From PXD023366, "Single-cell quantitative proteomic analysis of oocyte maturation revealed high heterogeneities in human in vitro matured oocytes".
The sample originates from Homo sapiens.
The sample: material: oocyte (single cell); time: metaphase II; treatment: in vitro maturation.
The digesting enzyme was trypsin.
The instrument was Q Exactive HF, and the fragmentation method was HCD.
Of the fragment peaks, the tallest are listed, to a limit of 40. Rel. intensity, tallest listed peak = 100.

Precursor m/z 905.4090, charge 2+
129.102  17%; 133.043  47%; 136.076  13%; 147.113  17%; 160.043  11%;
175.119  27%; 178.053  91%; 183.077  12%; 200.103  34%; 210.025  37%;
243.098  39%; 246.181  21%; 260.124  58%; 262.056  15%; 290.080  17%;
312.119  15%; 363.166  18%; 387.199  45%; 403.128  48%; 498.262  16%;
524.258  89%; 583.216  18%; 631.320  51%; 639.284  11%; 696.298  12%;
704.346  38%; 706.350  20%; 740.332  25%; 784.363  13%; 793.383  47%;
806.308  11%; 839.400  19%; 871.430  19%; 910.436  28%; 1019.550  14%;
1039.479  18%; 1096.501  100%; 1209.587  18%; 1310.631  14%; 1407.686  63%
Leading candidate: (ac)-AEC(cam)PTLGEAVTDHPDR, very high
Theoretical neutral mass: 1808.7999 Da
Mass error: +1.9 ppm
Backbone bonds with an ion: 13 of 15
Protein: T-cell leukemia/lymphoma protein 1A (TCL1A, P56279)
Residues whose order the peaks leave open: A1-E2, P14-D15
Labelled peaks: 133.043 Imm-C(cam) | 175.119 y1 | 243.098 b2 | 290.080 EC(cam) internal | 387.199 y3 | 403.128 b3 | 524.258 y4 | 583.216 b5-H2O | 639.284 y5 | 696.298 b6-H2O | 704.346 y13²⁺ | 740.332 y6 | 784.363 y14²⁺ | 839.400 y7 | 910.436 y8 | 1039.479 y9 | 1096.501 y10 | 1209.587 y11 | 1310.631 y12 | 1407.686 y13